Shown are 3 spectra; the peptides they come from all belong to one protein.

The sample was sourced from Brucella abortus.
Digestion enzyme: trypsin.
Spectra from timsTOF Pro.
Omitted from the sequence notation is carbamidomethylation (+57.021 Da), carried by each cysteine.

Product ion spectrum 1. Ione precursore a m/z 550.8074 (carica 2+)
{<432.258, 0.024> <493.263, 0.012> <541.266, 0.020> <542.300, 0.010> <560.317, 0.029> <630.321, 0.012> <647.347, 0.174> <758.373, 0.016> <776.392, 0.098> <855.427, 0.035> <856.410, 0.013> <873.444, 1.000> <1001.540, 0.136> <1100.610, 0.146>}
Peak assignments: {"y4+": 432.258, "y5+": 560.317, "y6+": 647.347, "y7+": 776.392, "y8+": 873.444, "y9+": 1001.540, "y6-NH3+": 630.321, "y8-H2O+": 855.427, "y8-NH3+": 856.410, "prec-NH3++": 542.300, "prec+": 1100.610, "int(PESQV)": 541.266}
Putative peptide: VKPESQVSAR (99%)

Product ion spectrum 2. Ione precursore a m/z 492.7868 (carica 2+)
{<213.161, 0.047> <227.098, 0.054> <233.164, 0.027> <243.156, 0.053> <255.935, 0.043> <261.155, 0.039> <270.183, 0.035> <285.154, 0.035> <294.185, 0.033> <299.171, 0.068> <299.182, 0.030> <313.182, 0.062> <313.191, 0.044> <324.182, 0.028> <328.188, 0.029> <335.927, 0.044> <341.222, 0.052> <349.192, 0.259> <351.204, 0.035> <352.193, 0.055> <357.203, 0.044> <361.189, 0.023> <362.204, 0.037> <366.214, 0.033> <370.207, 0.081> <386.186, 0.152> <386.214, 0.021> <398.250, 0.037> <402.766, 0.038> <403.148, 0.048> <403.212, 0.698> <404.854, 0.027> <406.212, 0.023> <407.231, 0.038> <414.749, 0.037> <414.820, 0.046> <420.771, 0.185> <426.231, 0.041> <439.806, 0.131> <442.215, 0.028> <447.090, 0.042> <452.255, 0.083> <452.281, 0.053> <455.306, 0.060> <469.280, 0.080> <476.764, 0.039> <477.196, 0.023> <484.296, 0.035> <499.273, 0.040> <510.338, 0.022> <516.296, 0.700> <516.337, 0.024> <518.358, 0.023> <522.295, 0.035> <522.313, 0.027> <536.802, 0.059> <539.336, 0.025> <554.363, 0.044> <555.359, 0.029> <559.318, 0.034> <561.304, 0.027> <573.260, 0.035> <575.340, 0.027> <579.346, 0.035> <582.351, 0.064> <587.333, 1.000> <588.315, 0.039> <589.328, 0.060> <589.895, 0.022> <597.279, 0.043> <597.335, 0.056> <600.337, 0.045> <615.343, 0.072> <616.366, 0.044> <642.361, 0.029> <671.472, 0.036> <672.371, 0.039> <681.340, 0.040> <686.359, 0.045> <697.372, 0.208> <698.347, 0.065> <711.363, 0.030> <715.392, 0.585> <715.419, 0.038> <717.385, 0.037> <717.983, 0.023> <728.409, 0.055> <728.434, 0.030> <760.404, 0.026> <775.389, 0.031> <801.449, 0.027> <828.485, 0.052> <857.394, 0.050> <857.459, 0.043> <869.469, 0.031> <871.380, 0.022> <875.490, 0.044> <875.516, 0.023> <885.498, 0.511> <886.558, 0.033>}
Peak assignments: {"y3+": 403.212, "y4+": 516.296, "y5+": 587.333, "y6+": 715.392, "y7+": 828.485, "y7++": 414.749, "y8+": 885.498, "b3+": 270.183, "b5+": 469.280, "b6+": 582.351, "y3-NH3+": 386.186, "y4-NH3+": 499.273, "b5-NH3+": 452.255, "a6+": 554.363, "int(GLQ)": 299.171, "int(GLQA)": 370.207}
Putative peptide: VGLQAIPMR (99%)

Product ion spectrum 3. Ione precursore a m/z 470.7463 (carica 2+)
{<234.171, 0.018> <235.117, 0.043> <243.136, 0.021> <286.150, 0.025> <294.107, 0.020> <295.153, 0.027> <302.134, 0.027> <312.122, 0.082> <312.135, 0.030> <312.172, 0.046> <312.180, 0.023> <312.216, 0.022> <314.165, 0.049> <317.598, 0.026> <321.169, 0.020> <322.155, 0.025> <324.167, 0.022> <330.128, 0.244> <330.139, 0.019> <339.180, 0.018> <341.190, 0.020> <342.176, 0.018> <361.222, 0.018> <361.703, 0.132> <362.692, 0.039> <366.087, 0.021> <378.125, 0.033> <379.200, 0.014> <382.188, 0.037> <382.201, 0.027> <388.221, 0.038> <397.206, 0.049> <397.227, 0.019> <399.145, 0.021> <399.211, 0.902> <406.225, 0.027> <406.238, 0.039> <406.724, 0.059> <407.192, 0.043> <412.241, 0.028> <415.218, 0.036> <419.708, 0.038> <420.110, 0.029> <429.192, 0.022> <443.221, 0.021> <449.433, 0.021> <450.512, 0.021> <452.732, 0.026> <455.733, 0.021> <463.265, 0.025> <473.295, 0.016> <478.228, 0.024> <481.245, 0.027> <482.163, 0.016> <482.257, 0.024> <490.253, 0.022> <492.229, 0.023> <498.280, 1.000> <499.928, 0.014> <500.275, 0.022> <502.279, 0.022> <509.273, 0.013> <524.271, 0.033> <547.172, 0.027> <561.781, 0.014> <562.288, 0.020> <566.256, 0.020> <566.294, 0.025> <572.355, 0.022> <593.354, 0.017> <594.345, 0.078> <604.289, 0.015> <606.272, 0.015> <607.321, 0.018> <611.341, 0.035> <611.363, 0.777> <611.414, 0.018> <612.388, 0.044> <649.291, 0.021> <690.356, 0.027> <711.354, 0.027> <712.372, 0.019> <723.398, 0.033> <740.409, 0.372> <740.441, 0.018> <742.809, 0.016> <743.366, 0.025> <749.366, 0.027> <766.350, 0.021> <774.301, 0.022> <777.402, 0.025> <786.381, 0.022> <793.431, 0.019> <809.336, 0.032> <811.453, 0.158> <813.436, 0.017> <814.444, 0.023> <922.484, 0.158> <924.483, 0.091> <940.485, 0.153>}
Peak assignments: {"y2+": 312.180, "y3+": 399.211, "y4+": 498.280, "y5+": 611.363, "y6+": 740.409, "y7+": 811.453, "y7++": 406.225, "b3+": 330.128, "b4+": 443.221, "y2-NH3+": 295.153, "y3-NH3+": 382.188, "y4-NH3+": 481.245, "y5-H2O+": 593.354, "y5-NH3+": 594.345, "y6-H2O++": 361.703, "y7-H2O+": 793.431, "y7-H2O++": 397.227, "b3-H2O+": 312.122, "b5-H2O+": 524.271, "a3+": 302.134, "a4+": 415.218, "prec+": 940.485, "int(EI)": 243.136, "int(VSH)": 324.167}
Putative peptide: EAEIVSHR (99%)

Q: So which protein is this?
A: Proline--tRNA ligase (proS, Q57DT1).

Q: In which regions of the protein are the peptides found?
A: EAEIVSHR (17-24), VGLQAIPMR (188-196), VKPESQVSAR (271-280).

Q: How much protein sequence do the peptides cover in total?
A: Of 442 residues, they cover 27 (6%).